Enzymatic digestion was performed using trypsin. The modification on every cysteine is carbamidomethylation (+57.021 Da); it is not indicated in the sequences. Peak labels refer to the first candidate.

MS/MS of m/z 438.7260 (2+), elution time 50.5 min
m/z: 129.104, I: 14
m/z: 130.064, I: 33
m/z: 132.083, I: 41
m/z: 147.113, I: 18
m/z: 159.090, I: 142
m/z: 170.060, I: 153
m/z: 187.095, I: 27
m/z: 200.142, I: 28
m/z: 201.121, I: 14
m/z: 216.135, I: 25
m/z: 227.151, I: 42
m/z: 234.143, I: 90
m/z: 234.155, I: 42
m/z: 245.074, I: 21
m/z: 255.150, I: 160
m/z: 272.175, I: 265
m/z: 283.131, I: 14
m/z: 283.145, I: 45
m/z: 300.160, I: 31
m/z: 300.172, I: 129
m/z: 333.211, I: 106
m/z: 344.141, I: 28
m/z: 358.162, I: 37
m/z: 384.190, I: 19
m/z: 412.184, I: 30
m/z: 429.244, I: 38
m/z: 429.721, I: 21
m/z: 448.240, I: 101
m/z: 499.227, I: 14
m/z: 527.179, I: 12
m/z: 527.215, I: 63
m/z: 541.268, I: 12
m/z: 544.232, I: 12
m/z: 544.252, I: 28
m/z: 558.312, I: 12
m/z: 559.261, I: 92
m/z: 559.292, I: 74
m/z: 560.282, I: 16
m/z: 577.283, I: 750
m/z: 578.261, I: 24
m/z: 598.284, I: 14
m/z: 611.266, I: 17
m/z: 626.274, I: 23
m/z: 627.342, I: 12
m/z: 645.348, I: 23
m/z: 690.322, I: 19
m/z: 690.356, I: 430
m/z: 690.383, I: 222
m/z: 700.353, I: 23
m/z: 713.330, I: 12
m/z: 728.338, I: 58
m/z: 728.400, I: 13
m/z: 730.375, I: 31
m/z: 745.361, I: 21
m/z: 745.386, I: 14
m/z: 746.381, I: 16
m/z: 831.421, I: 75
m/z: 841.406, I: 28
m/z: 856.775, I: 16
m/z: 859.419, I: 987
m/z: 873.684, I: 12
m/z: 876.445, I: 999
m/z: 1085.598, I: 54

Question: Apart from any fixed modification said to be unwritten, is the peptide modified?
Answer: The answer is no.

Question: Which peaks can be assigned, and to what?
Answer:
147.113,y1+
159.090,immonium W
216.135,y2-H2O+
234.143,y2+
272.175,a2+
300.172,b2+
333.211,y3+
358.162,LED internal
429.721,p-H2O++
448.240,y4+
544.232,b4+
559.261,y5-H2O+
577.283,y5+
690.356,y6+
876.445,p+

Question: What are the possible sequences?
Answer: WLEDVSK
Assignment confidence: firm